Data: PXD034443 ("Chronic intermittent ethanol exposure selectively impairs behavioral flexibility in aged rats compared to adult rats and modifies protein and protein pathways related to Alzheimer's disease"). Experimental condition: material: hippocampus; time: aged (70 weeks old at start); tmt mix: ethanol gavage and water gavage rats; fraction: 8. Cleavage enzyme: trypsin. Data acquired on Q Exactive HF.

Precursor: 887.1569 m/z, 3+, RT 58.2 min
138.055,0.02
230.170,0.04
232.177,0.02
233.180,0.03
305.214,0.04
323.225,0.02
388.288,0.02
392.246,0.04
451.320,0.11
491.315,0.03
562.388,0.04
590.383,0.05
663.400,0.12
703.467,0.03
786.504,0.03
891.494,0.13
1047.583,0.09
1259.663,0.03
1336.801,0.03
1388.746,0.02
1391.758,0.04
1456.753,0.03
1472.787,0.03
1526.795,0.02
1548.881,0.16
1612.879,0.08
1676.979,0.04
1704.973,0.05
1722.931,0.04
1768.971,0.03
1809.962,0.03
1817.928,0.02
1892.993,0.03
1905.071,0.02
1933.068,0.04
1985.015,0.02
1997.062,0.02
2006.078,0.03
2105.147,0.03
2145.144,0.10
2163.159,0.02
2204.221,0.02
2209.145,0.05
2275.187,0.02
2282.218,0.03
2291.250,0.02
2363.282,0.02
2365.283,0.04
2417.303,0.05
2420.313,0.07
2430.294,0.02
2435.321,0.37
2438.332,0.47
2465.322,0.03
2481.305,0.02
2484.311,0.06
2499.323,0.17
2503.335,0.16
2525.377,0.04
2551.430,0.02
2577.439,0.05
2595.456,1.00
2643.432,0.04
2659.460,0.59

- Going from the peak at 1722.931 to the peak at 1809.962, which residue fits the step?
  A difference of 87.031 is observed; it matches serine (S), residue mass 87.032.

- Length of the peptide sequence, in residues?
  Its length is 19 residues.

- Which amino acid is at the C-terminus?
  Lysine, written K.

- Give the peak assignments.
  305.214 -> cleaved tag, 392.246 -> b1, 451.320 -> y1, 491.315 -> b2, 562.388 -> a3, 590.383 -> b3, 663.400 -> y3, 703.467 -> b4, 786.504 -> b5-CH4SO, 891.494 -> y5, 1047.583 -> y7, 1259.663 -> y9, 1336.801 -> b10-CH4SO, 1472.787 -> y11, 1548.881 -> b12-CH4SO, 1612.879 -> b12, 1704.973 -> b14-CH4SO, 1722.931 -> y13, 1768.971 -> b14, 1809.962 -> y14, 1892.993 -> y15-CH4SO, 1933.068 -> b16-CH4SO, 1997.062 -> b16, 2006.078 -> y16-CH4SO, 2105.147 -> y17-CH4SO, 2145.144 -> b18-CH4SO, 2204.221 -> y18-CH4SO, 2209.145 -> b18, 2659.460 -> precursor

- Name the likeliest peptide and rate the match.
  [TMTpro]-SVVLM[Oxidation]SHLGRPDGVPMPDK[TMTpro]
Conf.: 99%
Other contenders: none close